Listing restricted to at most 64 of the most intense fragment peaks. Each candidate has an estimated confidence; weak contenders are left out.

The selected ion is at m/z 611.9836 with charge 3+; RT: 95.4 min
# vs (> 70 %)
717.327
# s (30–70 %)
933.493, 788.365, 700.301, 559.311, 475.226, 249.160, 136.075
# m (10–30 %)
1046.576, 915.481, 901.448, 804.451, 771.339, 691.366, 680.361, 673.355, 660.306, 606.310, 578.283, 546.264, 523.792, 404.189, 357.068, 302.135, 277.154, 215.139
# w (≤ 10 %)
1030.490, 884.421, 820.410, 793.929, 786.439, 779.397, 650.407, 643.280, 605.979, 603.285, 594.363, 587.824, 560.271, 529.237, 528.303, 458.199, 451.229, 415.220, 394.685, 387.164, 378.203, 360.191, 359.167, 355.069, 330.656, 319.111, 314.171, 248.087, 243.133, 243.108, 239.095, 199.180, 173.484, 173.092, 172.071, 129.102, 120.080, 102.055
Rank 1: YLTAEILELAGNAARDN
P(correct): 99%
Calculated monoisotopic mass: 1832.9268 Da | Precursor mass error: +1.2 ppm | Share of listed intensity explained: 81% | Backbone bonds with an ion: 13 of 16 | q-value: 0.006 | Precursor neutral mass: 1832.929 Da | Order not fixed by the main ion series: Y1-L2, A4-E5, D16-N17
Ions assigned:
imm E 102.055
imm Y 136.075
int GN 172.071
int TA 173.092
int LT 215.139
int AGN 243.108
int EI 243.133
y2 248.087
a2 249.160
b2 277.154
int TAE 302.135
int AEI 314.171
y6^2 330.656
y7^2 359.167
b3-H2O 360.191
b3 378.203
y3-NH3 387.164
y8^2 394.685
y3 404.189
int LTAE 415.220
y9^2 451.229
y4-NH3 458.199
y4 475.226
y5-NH3 529.237
y5 546.264
b5-H2O 560.271
b5 578.283
precursor-H2O^3 605.979
precursor-NH3^3 606.310
y6-NH3 643.280
y6 660.306
b6-H2O 673.355
b6 691.366
y7-NH3 700.301
y7 717.327
y8-NH3 771.339
y15^2 779.397
b7-H2O 786.439
y8 788.365
b15^2 793.929
b7 804.451
y9-NH3 884.421
y9 901.448
b8-H2O 915.481
b8 933.493
y10 1030.490
b9 1046.576

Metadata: organism=Homo sapiens. Sample conditions: run type: fraction series; strain: SK-N-MC expressing HLA-A*02:01; material: cells; health: Ewing sarcoma; treatment: interferon gamma; dose: 100 IU/mL; time: 24 h; extract: HLA class I peptides (bb7.2 immunoprecipitation); fraction: 1. Protease: none. Instrument: Orbitrap Fusion, HCD.